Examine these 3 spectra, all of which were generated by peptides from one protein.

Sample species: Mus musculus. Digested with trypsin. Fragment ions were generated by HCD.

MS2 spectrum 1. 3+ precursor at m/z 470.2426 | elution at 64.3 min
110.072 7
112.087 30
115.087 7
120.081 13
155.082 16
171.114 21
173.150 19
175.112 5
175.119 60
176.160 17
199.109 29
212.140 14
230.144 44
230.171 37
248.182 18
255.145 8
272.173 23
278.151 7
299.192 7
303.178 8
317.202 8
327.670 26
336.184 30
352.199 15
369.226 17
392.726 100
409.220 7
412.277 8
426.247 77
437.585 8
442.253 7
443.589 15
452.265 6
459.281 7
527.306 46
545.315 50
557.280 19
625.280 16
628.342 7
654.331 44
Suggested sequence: [TMT6plex]-S[Phospho]LDLPDRQR, 99%
Assigned peaks:
110.072 7 unknown
112.087 30 imm. R-NH3
115.087 7 unknown
120.081 13 unknown
155.082 16 unknown
171.114 21 unknown
173.150 19 unknown
175.112 5 unknown
175.119 60 y1
176.160 17 unknown
199.109 29 unknown
212.140 14 unknown
230.144 44 y3^2
230.171 37 whole tag
248.182 18 unknown
255.145 8 unknown
272.173 23 unknown
278.151 7 unknown
299.192 7 unknown
303.178 8 y2
317.202 8 unknown
327.670 26 y5-NH3^2
336.184 30 y5^2
352.199 15 unknown
369.226 17 unknown
392.726 100 y6^2
409.220 7 unknown
412.277 8 b2-H3PO4
426.247 77 unknown
437.585 8 precursor-H3PO4^3
442.253 7 y3-NH3
443.589 15 unknown
452.265 6 unknown
459.281 7 y3
527.306 46 b3-H3PO4
545.315 50 unknown
557.280 19 y4-NH3
625.280 16 b3
628.342 7 unknown
654.331 44 y5-NH3

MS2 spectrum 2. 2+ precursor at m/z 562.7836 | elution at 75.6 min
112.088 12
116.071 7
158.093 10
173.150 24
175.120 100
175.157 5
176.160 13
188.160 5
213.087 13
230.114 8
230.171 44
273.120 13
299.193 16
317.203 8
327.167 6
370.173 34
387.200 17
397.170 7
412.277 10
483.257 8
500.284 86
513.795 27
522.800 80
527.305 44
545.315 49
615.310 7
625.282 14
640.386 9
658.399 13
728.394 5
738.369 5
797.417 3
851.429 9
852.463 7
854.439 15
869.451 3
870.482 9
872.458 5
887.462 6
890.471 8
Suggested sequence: [TMT6plex]-S[Phospho]LDLPDR, 99%
Assigned peaks:
112.088 12 imm. R-NH3
116.071 7 unknown
158.093 10 y1-NH3
173.150 24 unknown
175.120 100 y1
175.157 5 unknown
176.160 13 unknown
188.160 5 unknown
213.087 13 internal PD
230.114 8 unknown
230.171 44 whole tag
273.120 13 y2-NH3
299.193 16 unknown
317.203 8 unknown
327.167 6 unknown
370.173 34 y3-NH3
387.200 17 y3
397.170 7 b1
412.277 10 b2-H3PO4
483.257 8 y4-NH3
500.284 86 y4
513.795 27 precursor-H3PO4^2
522.800 80 unknown
527.305 44 b3-H3PO4
545.315 49 unknown
615.310 7 y5
625.282 14 b3
640.386 9 b4-H3PO4
658.399 13 unknown
728.394 5 y6
738.369 5 b4
797.417 3 unknown
851.429 9 unknown
852.463 7 b6-H3PO4
854.439 15 unknown
869.451 3 unknown
870.482 9 unknown
872.458 5 unknown
887.462 6 unknown
890.471 8 unknown

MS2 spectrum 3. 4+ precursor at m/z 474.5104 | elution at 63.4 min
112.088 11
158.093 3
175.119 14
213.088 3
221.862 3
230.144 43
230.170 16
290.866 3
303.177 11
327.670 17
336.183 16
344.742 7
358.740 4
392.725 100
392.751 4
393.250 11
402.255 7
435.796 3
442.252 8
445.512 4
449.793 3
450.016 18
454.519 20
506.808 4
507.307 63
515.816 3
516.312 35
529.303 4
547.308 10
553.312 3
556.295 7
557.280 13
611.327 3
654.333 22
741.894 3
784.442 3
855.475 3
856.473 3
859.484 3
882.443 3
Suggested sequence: [TMT6plex]-EK[TMT6plex]S[Phospho]LDLPDRQR, 99%
Assigned peaks:
112.088 11 imm. R-NH3
158.093 3 y1-NH3
175.119 14 y1
213.088 3 internal PD
221.862 3 unknown
230.144 43 y3^2
230.170 16 whole tag
290.866 3 unknown
303.177 11 y2
327.670 17 y5-NH3^2
336.183 16 y5^2
344.742 7 unknown
358.740 4 b2^2
392.725 100 y6^2
392.751 4 unknown
393.250 11 b3-H3PO4^2
402.255 7 unknown
435.796 3 unknown
442.252 8 y3-NH3
445.512 4 unknown
449.793 3 b4-H3PO4^2
450.016 18 precursor-H3PO4^4
454.519 20 unknown
506.808 4 unknown
507.307 63 b5-H3PO4^2
515.816 3 unknown
516.312 35 unknown
529.303 4 unknown
547.308 10 unknown
553.312 3 unknown
556.295 7 b5^2
557.280 13 y4-NH3
611.327 3 unknown
654.333 22 y5-NH3
741.894 3 unknown
784.442 3 y6
855.475 3 a3
856.473 3 unknown
859.484 3 unknown
882.443 3 y7-NH3

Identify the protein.
Disks large-associated protein 2 (Dlgap2, Q8BJ42).

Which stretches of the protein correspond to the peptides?
EKSLDLPDRQR (1010-1020), SLDLPDR (1012-1018), SLDLPDRQR (1012-1020).

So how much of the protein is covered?
1% (11 of 1059 residues).